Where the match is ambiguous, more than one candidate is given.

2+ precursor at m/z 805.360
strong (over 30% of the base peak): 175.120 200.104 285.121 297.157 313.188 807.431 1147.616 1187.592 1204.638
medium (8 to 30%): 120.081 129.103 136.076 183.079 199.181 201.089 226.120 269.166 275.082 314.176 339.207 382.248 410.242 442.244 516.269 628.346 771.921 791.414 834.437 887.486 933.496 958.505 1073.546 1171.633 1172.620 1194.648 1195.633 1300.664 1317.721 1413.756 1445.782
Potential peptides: no reliable match
Observed mass: 1608.705 Da

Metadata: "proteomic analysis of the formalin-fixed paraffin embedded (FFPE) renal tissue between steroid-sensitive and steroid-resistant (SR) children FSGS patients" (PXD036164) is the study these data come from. The biological source of the sample is Homo sapiens. FFPE sections deparaffinized (xylene, ethanol series), lysed/reduced/alkylated at 99°C, trypsin digested, C18 desalted; EASY-nLC 1200 C18 75 min gradient on Q Exactive HF-X, DDA, HCD. Conditions of this sample: material: kidney biopsy, formalin-fixed paraffin-embedded; clinical group: focal segmental glomerulosclerosis (children). The enzyme used for digestion was trypsin. Fragment ions were generated by HCD.